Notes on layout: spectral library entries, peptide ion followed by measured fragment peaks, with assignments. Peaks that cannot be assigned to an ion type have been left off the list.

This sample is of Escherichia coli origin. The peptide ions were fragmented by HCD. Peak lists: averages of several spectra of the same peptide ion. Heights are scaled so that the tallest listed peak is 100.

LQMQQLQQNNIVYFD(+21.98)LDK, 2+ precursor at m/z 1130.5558
101.071 14 imm. Q
104.053 7 imm. M
120.081 18 imm. F
129.102 22 y1-H2O
130.086 18 y1-NH3
136.076 29 imm. Y
147.113 32 y1
201.124 11 internal-LD-CO
214.156 9 a2
225.123 19 b2-NH3
229.119 7 internal-LD
242.150 100 b2
244.130 6 y2-H2O
257.125 11 internal-QQ
262.140 44 y2
283.144 10 internal-YF-CO
311.140 5 internal-YF
373.191 14 b3
375.225 21 y3
501.250 10 b4
612.285 6 b5-NH3
659.308 11 y5
822.365 14 y6
921.437 7 y7
1245.577 7 y10-NH3
1262.604 8 y10
1372.637 7 y11-H2O
1373.636 10 y11-NH3
1390.660 10 y11
1501.711 9 y12-NH3
1518.734 10 y12
1613.780 7 y13-H2O
1631.802 13 y13
1759.872 7 y14
1885.900 13 b15
Est. probability: 0.99

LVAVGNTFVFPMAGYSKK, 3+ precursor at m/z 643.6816
136.076 9 imm. Y
147.113 8 y1
172.072 5 internal-GN
185.165 100 a2
201.105 6 internal-PM-CO
213.160 54 b2
216.098 5 internal-NT
216.134 7 internal-SK
221.128 4 internal-TF-CO
228.134 4 internal-AVG
229.100 5 internal-PM
231.115 3 internal-TF-H2O
245.128 3 internal-FP
249.123 6 internal-TF
255.109 8 internal-GNT-H2O
271.140 4 internal-VGN
273.120 12 internal-GNT
275.208 3 y2
284.197 21 b3
300.138 4 internal-PMA
330.182 3 internal-TFV-H2O
342.178 4 internal-AVGN
348.193 4 internal-TFV
357.158 4 internal-PMAG
362.241 8 y3
363.167 3 internal-NTF
372.189 4 internal-VGNT
420.188 5 internal-GNTF
441.231 15 y8^2
491.264 3 internal-FVFP
514.766 6 y9^2
520.220 4 internal-PMAGY
525.308 4 y4
582.325 14 y5
607.255 4 internal-PMAGYS
638.352 4 b7-NH3
653.362 20 y6
655.379 6 b7
773.891 5 y14^2
784.406 15 y7
802.450 4 b8
850.436 3 y16-NH3^2
858.945 5 y16^2
863.446 6 y8-H2O
881.455 98 y8
1010.513 5 y9-H2O
1028.524 69 y9
1127.593 34 y10
1274.662 20 y11
1375.709 8 y12
1546.774 5 y14
Est. probability: 0.99

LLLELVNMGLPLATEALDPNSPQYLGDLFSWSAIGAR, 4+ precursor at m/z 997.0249
282.181 23 internal-PLA
303.178 55 y3
326.170 8 internal-LDP
383.229 14 internal-PLAT
389.181 11 internal-PQY
414.166 8 internal-DPNS
416.202 8 internal-NMGL
416.263 17 y4
469.303 27 b4
487.302 28 y5
502.264 10 internal-PQYL
524.247 10 internal-PNSPQ
574.331 47 y6
674.321 14 internal-PQYLGD
687.315 12 internal-PNSPQY
760.412 50 y7
847.443 86 y8
890.953 18 y16^2
891.457 28 y16^2 13C
934.477 13 y17^2
966.533 18 b9-NH3
983.560 30 b9
994.511 84 y9
1040.019 34 y19^2
1096.646 58 b10
1107.595 29 y10
1108.585 21 y10 13C
1204.611 12 y11-H2O
1279.647 100 y12
1392.725 36 y13
1555.801 19 y14
Est. probability: 0.99